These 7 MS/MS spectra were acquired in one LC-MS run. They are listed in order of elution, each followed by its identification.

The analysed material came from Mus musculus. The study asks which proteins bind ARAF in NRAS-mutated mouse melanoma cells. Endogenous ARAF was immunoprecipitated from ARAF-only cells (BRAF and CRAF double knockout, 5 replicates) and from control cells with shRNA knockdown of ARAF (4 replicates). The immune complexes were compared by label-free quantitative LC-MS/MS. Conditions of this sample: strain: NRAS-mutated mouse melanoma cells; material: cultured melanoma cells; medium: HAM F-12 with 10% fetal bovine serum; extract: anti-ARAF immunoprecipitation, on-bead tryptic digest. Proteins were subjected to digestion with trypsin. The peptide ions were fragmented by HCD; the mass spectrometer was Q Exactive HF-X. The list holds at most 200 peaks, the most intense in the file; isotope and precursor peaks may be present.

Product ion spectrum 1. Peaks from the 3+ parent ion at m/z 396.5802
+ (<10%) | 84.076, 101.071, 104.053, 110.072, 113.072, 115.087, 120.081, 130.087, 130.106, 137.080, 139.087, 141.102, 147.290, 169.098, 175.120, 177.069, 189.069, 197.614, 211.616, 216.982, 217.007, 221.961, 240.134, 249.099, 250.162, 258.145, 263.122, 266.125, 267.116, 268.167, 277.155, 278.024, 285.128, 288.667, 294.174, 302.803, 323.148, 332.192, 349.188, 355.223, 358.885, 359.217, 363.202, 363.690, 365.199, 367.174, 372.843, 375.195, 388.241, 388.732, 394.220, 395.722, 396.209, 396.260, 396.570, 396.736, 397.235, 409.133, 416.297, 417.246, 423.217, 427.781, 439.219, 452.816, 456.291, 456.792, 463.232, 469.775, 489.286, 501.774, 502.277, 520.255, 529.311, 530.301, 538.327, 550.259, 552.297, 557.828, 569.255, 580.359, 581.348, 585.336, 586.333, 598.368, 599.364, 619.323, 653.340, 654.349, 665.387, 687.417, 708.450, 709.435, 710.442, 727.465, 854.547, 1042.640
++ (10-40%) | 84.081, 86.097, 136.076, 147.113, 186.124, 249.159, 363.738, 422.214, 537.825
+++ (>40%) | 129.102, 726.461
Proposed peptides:
1) LYGKPIRVNK (0.99)
Calculated monoisotopic mass: 1186.7186 Da | Precursor mass error: +0.1 ppm | Order not shown by the fragments: P5-N9
Peak assignments: 129.102 y1-H2O | 726.461 y6 | 136.076 Imm-Y | 86.097 Imm-L/I | 84.081 Imm-K-NH3 | 249.159 a2 | 363.738 y6²⁺ | 147.113 y1 | 537.825 y9²⁺ | 727.465 y6 M+1 | 130.087 y1-NH3 | 396.260 int. GKPI | 538.327 y9²⁺ M+1 | 456.291 y8²⁺ | 709.435 y6-NH3 | 456.792 y8²⁺ M+1 | 130.106 y1-H2O M+1 | 359.217 y9³⁺ M+1 | 358.885 y9³⁺ | 349.188 int. YGK | 710.442 y6-NH3 M+1 | 529.311 y9-NH3²⁺ | 854.547 y7 | 250.162 a2 M+1 | 277.155 b2 | 137.080 Imm-Y M+1 | 355.223 y6-NH3²⁺ | 580.359 int. PIRVN | 427.781 y7²⁺

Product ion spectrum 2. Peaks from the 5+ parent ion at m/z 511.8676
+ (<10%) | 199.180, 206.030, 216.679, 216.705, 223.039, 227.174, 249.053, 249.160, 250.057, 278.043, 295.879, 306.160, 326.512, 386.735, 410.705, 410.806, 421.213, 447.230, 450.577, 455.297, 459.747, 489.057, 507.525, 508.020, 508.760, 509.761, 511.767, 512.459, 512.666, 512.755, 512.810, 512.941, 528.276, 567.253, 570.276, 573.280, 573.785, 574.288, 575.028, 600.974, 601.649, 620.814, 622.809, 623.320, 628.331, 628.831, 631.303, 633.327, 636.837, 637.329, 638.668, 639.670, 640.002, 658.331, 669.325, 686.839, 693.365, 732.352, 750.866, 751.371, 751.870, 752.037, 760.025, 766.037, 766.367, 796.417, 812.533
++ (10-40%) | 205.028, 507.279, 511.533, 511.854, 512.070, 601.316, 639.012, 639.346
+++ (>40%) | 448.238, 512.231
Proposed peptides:
1) DGRTSFRPVEVAGQHGGRSAETLK (0.90)
Calculated monoisotopic mass: 2554.3000 Da | Precursor mass error: +0.6 ppm | Order not shown by the fragments: D1-R7, P8-V9, G16-E21, L23-K24
Peak assignments: 751.371 b14²⁺ M+1 | 528.276 y10²⁺ | 459.747 y9²⁺ | 732.352 b21³⁺ | 622.809 b11²⁺ | 573.280 b10²⁺ | 766.367 b22³⁺ M+1 | 750.866 b14²⁺ | 686.839 b13²⁺ | 766.037 b22³⁺ | 751.870 b14²⁺ M+2 | 620.814 y12²⁺ | 658.331 b12²⁺ | 573.785 b10²⁺ M+1 | 574.288 b10²⁺ M+2 | 410.705 b7²⁺ | 508.760 b9²⁺

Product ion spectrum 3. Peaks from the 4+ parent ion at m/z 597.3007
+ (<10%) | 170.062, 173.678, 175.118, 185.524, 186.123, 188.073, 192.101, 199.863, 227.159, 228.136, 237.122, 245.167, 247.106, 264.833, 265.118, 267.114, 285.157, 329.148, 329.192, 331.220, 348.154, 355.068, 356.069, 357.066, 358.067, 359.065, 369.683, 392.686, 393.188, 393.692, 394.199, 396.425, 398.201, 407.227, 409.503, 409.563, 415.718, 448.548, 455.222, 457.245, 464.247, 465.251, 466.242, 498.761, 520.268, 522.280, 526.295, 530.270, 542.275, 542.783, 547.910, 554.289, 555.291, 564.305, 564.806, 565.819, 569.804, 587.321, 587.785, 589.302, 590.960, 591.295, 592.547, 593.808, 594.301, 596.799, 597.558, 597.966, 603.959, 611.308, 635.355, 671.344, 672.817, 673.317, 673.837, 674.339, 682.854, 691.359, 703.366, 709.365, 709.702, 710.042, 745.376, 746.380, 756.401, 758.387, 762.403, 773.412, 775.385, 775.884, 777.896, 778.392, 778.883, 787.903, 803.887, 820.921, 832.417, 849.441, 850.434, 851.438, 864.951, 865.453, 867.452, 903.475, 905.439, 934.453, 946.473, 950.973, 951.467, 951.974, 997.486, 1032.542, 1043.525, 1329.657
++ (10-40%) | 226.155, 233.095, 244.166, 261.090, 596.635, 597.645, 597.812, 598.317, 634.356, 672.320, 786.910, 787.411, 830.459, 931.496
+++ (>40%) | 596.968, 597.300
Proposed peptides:
1) MEPKGDGVGSTRQPPSQGLGYPK (0.99)
Calculated monoisotopic mass: 2385.1747 Da | Precursor mass error: -0.4 ppm | Order not shown by the fragments: M1-E2, P3-K4, G5-D6, G7-V8, S10-Q13, P22-K23
Peak assignments: 597.300 prec⁴⁺ | 244.166 y2 | 786.910 y15²⁺ | 233.095 a2 | 672.320 b13²⁺ | 787.411 y15²⁺ M+1 | 634.356 y6 | 226.155 y2-H2O | 261.090 b2 | 709.702 y21³⁺ M+1 | 709.365 y21³⁺ | 464.247 y4 | 950.973 y19²⁺ | 951.467 y19²⁺ M+1 | 554.289 int. PKGDGV | 758.387 y14²⁺ | 778.392 y15-NH3²⁺ | 672.817 b13²⁺ M+1 | 635.355 y6 M+1 | 555.291 int. PKGDGV M+1 | 864.951 y17²⁺ | 951.974 y19²⁺ M+2 | 448.548 b13³⁺ | 522.280 y10²⁺ | 710.042 y21³⁺ M+2 | 803.887 b16-H2O²⁺ | 407.227 y3 | 673.317 b13²⁺ M+2 | 865.453 y17²⁺ M+1 | 745.376 y7-NH3 | 905.439 b18²⁺ | 849.441 y8 | 762.403 y7 | 455.222 int. PKGDG | 777.896 y15-H2O²⁺ | 832.417 y8-NH3 | 465.251 y4 M+1 | 398.201 int. PKGD | 603.959 b18³⁺ | 227.159 y2-H2O M+1 | 245.167 y2 M+1

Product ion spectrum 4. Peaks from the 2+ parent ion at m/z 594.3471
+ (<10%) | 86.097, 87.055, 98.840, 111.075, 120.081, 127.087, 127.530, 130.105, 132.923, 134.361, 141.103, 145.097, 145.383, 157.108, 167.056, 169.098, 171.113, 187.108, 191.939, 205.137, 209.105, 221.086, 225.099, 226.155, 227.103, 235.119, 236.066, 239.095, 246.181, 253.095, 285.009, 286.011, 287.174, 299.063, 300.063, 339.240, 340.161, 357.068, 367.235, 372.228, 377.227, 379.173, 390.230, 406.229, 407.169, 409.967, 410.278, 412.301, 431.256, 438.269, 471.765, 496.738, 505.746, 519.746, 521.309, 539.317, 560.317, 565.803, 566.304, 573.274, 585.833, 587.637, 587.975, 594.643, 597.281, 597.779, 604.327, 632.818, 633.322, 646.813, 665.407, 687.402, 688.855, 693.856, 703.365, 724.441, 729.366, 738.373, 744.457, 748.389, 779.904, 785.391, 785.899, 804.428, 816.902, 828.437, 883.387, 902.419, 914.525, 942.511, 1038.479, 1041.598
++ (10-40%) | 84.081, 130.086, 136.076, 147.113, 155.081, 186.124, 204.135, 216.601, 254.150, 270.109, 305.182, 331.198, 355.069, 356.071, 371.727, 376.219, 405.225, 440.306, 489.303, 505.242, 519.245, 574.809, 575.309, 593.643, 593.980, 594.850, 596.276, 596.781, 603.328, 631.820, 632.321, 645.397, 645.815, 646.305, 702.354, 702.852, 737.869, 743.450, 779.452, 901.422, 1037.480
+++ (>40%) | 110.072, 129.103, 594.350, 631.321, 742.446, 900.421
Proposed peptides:
1) RGLIPQNYVK (0.90)
Calculated monoisotopic mass: 1186.6822 Da | Precursor mass error: -2.2 ppm | Order not shown by the fragments: R1-I4, P5-Q6
Peak assignments: 594.350 prec²⁺ | 129.103 y1-H2O | 147.113 y1 | 594.850 prec²⁺ M+1 | 130.086 y1-NH3 | 84.081 Imm-K-NH3 | 136.076 Imm-Y | 440.306 b4 | 779.452 b7 | 86.097 Imm-L/I | 665.407 b6 | 246.181 y2 | 585.833 prec-NH3²⁺ | 914.525 a8 | 412.301 a4 | 390.230 b7²⁺ | 748.389 y6 | 942.511 b8 | 471.765 b8²⁺ | 1041.598 b9 | 87.055 Imm-N | 130.105 y1-H2O M+1
Likely interfering peptide: RTFPEPGDHPGVLATGK (3+), giving 204.135 y2 | 305.182 y3 | 376.219 y4 | 405.225 b3 | 489.303 y5 | 631.321 b5 | 645.397 y7 | 742.446 y8 | 785.391 b7 | 900.421 b8 | 1037.480 b9

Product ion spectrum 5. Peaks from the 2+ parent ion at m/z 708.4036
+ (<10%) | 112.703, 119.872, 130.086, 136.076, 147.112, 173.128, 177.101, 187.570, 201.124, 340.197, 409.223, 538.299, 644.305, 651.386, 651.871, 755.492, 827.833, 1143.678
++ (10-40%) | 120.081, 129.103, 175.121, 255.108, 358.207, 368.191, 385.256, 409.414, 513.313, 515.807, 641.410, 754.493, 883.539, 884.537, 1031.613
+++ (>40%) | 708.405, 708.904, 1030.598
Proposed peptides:
1) GGTGLFELKQPLR (0.99)
Calculated monoisotopic mass: 1414.7932 Da | Precursor mass error: -0.4 ppm | Order not shown by the fragments: T3-G4, P11-L12
Peak assignments: 708.405 prec²⁺ | 708.904 prec²⁺ M+1 | 1030.598 y8 | 385.256 y3 | 883.539 y7 | 754.493 y6 | 641.410 y5 | 513.313 y4 | 515.807 y8²⁺ | 175.121 y1 | 255.108 b4-H2O | 884.537 y7 M+1 | 368.191 b5-H2O | 120.081 Imm-F | 755.492 y6 M+1 | 644.305 b7-H2O | 1143.678 y9 | 651.386 y11²⁺

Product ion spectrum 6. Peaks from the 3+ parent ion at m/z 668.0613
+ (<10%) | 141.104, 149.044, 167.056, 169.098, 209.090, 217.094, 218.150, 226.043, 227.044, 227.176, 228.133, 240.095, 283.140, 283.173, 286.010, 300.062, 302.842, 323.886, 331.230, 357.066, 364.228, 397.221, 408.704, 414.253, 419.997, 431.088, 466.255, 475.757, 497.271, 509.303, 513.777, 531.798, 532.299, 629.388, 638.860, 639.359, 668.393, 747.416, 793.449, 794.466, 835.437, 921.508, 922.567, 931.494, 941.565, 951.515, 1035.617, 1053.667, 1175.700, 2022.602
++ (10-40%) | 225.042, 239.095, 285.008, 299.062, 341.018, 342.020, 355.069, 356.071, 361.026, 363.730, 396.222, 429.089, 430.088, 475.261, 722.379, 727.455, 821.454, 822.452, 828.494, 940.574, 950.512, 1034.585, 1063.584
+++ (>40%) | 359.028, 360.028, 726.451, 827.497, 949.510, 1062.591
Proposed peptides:
1) TTLRYSVQLLTPANLLAK (0.99)
Calculated monoisotopic mass: 2001.1623 Da | Precursor mass error: -0.1 ppm | Order not shown by the fragments: T1-S6, A13-L15, A17-K18
Peak assignments: 726.451 y7 | 949.510 b8 | 1062.591 b9 | 827.497 y8 | 950.512 b8 M+1 | 821.454 b7 | 727.455 y7 M+1 | 363.730 y7²⁺ | 828.494 y8 M+1 | 940.574 y9 | 722.379 b6 | 822.452 b7 M+1 | 396.222 int. PANL | 475.261 b8²⁺ | 639.359 b11²⁺ M+1 | 531.798 b9²⁺ | 218.150 y2 | 466.255 b8-H2O²⁺ | 1053.667 y10 | 629.388 y6 | 364.228 y7²⁺ M+1 | 951.515 b8 M+2 | 1175.700 b10 | 638.860 b11²⁺ | 283.140 int. PAN | 227.176 int. LL | 532.299 b9²⁺ M+1 | 228.133 b4-NH3²⁺ | 922.567 y9-H2O | 931.494 b8-H2O | 169.098 int. PA | 921.508 a8 | 331.230 y3 | 414.253 y8²⁺

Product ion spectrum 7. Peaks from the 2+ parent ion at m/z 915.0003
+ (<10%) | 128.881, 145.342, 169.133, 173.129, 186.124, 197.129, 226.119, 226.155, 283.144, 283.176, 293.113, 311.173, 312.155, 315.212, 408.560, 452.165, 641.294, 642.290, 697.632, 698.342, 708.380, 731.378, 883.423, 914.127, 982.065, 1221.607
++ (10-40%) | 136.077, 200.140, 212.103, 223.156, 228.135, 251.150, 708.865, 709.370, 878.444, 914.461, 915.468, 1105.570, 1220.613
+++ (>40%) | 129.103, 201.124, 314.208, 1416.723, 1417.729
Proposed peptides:
1) SLLVPVDNIFNASQGVR (0.90)
Calculated monoisotopic mass: 1827.9843 Da | Precursor mass error: +1.0 ppm | Order not shown by the fragments: S1-L2, P5-D7, N8-I9, N11-R17
Peak assignments: 1416.723 y13 | 314.208 b3 | 1417.729 y13 M+1 | 201.124 b2 | 708.865 y13²⁺ | 200.140 int. NI-CO | 878.444 y8 | 709.370 y13²⁺ M+1 | 1105.570 y10 | 228.135 int. NI | 315.212 b3 M+1 | 312.155 int. PVD | 173.129 a2 | 169.133 int. VP-CO | 731.378 y7 | 197.129 int. VP